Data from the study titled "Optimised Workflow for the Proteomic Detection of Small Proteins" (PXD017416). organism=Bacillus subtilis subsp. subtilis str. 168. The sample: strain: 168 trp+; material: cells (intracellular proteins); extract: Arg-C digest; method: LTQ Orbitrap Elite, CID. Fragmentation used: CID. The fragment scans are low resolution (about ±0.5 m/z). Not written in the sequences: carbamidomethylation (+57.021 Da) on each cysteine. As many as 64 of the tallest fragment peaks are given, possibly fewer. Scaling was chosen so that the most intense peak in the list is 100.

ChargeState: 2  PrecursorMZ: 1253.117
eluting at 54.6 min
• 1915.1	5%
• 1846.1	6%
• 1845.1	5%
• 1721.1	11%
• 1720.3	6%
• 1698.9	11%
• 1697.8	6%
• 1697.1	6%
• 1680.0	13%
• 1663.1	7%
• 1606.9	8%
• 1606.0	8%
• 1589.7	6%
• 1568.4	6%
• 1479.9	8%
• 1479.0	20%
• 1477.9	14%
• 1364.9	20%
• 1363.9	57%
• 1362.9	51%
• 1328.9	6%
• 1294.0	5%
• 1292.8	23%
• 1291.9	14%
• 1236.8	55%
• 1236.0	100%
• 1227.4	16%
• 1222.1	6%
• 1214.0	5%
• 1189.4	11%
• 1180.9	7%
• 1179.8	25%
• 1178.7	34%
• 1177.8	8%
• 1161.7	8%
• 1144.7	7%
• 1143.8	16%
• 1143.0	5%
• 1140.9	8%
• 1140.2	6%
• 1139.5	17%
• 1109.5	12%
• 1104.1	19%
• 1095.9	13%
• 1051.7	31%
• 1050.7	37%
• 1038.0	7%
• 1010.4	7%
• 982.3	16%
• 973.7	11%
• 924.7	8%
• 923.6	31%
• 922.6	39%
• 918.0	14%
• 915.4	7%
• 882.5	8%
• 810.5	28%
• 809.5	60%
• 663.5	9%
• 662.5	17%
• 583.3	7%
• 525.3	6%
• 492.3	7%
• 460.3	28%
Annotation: [(460.3, "y4"), (525.3, "b5-18"), (662.5, "y6"), (663.5, "y6 iso1"), (809.5, "y7"), (810.5, "y7 iso1"), (882.5, "b8-18"), (922.6, "y8"), (982.3, "y17^2"), (1010.4, "b9-18"), (1050.7, "y9"), (1139.5, "y20^2"), (1161.7, "y10-17"), (1178.7, "y10"), (1179.8, "y10 iso1"), (1291.9, "y11"), (1362.9, "y12"), (1477.9, "y13"), (1606.0, "y14"), (1606.9, "y14 iso1"), (1697.1, "b15")]
Matches:
#1 EVANEENNQDALQKLFSDIATR (prob. 0.99)
Mods: none
Elemental formula: C105H169N31O40
Monoisotopic mass: 2504.2143 Da
Intensity explained: 41%
Bonds covered: 12 of 21
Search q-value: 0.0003
Source protein: Large ribosomal subunit protein bL17 (rplQ, P20277)
Species: Bacillus subtilis
Neutral mass: 2504.219 Da
Cleavage: one end was not made by the enzyme
Residues whose order the peaks leave open: E1-V2, A3-E5, E6-N8, S17-D18, I19-R22